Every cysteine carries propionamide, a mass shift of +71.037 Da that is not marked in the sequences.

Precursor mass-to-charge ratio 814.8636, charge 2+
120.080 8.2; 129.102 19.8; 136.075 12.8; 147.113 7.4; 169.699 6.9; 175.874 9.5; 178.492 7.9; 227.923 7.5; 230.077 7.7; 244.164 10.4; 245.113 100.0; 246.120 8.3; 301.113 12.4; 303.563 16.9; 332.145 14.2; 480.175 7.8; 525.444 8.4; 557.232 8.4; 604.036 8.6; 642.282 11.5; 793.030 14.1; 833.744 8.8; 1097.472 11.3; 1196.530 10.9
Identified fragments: 120.080 (imm(F)) | 230.077 (b2) | 245.113 (y2) | 301.113 (b3) | 332.145 (y3) | 1097.472 (b10) | 1196.530 (b11)
Call: NDANPETHAFVTSPE - 90%
Modified residues: none
Formula: C69H101N19O27
Matched intensity: 48%
Bond coverage: 6 of 14
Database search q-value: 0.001
From protein: Aconitate hydratase, mitochondrial (ACO2, P20004)
Cleavage: one end was not made by the enzyme

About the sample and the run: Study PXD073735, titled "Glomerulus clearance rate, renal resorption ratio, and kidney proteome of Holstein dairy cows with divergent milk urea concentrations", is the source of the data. Source organism: Bos taurus. Conditions of this sample: strain: German Holstein; material: kidney cortex and medulla; medium: total mixed ration, 15% crude protein. enzyme=trypsin. Data were collected on Q Exactive HF.